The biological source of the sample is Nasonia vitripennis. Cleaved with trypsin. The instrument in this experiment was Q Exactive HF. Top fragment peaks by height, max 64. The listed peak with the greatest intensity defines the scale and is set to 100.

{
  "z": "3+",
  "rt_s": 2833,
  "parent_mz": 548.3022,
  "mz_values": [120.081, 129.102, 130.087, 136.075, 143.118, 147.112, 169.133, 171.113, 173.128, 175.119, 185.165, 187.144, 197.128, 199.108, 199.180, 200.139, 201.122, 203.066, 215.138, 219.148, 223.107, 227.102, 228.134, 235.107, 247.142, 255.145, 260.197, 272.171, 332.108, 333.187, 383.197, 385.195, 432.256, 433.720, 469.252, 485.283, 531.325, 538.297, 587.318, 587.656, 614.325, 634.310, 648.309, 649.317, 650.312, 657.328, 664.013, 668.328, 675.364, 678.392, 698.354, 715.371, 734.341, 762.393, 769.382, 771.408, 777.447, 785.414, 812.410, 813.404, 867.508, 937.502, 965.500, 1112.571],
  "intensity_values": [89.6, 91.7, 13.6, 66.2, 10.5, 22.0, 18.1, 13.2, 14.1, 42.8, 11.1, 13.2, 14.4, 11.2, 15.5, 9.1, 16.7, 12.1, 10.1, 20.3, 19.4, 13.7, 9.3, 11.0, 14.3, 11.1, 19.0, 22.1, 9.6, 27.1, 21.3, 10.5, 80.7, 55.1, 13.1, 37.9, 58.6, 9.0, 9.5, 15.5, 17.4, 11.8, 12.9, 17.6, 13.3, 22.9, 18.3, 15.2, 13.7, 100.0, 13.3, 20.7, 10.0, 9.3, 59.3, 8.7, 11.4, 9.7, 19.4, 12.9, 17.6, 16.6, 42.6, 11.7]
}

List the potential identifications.
TPVRGEEPVFVVTGR, 0.99

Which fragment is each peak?
120.081 (imm. F) | 169.133 (internal PV-CO) | 171.113 (a2) | 173.128 (internal VT-CO) | 175.119 (y1) | 197.128 (internal PV) | 199.108 (b2) | 201.122 (internal VT) | 219.148 (internal VF-CO) | 227.102 (internal EP) | 247.142 (internal VF) | 333.187 (y3) | 385.195 (b7++) | 432.256 (y4) | 433.720 (b8++) | 531.325 (y5) | 678.392 (y6) | 769.382 (b7) | 937.502 (a9) | 965.500 (b9) | 1112.571 (b10)

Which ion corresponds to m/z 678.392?
The peak at m/z 678.392 belongs to y6, i.e. the last 6 residues (FVVTGR), charge 1+.

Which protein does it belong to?
RING-type domain-containing protein (A0A7M7HCY7), residues 144 to 158.

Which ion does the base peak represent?
m/z 678.392 is labelled y6, which refers to the last 6 residues (FVVTGR), charge 1+.